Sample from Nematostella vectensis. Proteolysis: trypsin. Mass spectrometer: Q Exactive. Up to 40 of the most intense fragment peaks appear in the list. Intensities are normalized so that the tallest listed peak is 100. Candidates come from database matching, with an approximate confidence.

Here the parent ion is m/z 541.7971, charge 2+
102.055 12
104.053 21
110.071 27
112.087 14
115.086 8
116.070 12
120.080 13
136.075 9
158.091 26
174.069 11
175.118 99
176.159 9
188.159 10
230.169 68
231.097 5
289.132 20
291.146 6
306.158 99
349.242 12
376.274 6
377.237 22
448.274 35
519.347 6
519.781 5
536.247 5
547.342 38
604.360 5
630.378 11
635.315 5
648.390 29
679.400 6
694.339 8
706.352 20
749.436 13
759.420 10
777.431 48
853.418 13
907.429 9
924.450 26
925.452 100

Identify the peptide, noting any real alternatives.
[TMT6plex]-FAVTEMR
Confidence in the match: high

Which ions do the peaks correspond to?
306.158 y2 | 175.118 y1 | 230.169 cleaved tag | 777.431 b5 | 547.342 b3 | 448.274 b2 | 648.390 b4 | 158.091 y1-17 | 377.237 b1 | 104.053 immonium M | 289.132 y2-17 | 706.352 y6 | 112.087 immonium R-17 | 749.436 a5 | 120.080 immonium F | 102.055 immonium E | 349.242 a1 | 630.378 b4-18 | 759.420 b5-18 | 519.347 a3 | 635.315 y5 | 231.097 int TE | 536.247 y4